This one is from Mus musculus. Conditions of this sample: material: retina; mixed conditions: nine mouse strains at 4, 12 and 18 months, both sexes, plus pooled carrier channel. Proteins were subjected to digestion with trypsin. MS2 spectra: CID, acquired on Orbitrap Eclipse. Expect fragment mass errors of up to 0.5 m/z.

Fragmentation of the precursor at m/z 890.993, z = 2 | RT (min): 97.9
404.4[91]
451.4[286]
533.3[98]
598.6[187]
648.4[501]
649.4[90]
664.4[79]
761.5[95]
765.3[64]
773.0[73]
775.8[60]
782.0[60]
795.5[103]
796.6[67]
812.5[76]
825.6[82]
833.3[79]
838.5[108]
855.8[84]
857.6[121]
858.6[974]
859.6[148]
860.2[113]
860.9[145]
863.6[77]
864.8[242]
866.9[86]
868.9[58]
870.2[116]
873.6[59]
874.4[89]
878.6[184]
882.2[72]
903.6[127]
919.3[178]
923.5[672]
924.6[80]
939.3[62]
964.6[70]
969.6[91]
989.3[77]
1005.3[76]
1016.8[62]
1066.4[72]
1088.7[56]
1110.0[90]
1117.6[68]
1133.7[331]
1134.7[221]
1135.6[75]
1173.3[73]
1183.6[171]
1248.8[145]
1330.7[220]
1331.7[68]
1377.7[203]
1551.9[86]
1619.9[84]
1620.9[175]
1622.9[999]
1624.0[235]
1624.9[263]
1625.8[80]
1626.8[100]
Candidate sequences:
  [TMTpro]-VEDFQPYFK[TMTpro] (99%)
Calculated mass: 1779.9693 Da; Backbone bonds with an ion: 8 of 8; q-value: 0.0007; Protein's organism: Mus musculus; Measured neutral mass: 1779.971 Da; Residues whose order the peaks leave open: none
Annotation:
404.4: b1
451.4: y1
533.3: b2
598.6: y2
648.4: b3
649.4: b3 isotope
761.5: y3
795.5: b4
796.6: b4 isotope
858.6: y4
859.6: y4 isotope
882.2: precursor-H2O^2
923.5: b5
924.6: b5 isotope
969.6: y5-NH3
1133.7: y6
1134.7: y6 isotope
1183.6: b7
1248.8: y7
1330.7: b8
1331.7: b8 isotope
1377.7: y8